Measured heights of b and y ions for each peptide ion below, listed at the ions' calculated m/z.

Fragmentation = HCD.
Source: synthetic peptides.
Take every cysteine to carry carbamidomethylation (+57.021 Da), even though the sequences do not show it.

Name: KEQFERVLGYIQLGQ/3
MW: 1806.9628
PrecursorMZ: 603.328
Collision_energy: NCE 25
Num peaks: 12
147.076 41 y1+
204.098 44 y2+
317.182 17 y3+
445.241 2 y4+
544.298 1 b9++
625.830 18 b10++
682.372 25 b11++
746.401 100 b12++
802.943 73 b13++
831.454 58 b14++
1030.568 2 b8+
1250.653 1 b10+

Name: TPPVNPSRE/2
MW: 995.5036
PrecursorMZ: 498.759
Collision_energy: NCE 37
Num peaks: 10
199.108 15 b2+
296.160 3 b3+
391.194 2 y3+
399.709 16 y7++
448.235 42 y8++
488.246 15 y4+
602.289 23 y5+
701.358 17 y6+
798.410 100 y7+
895.463 3 y8+

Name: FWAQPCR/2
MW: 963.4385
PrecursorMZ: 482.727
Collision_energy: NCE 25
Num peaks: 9
175.119 2 y1+
334.155 34 b2+
405.192 7 b3+
409.192 6 y6++
432.202 32 y3+
533.251 3 b4+
560.261 16 y4+
631.298 100 y5+
817.377 8 y6+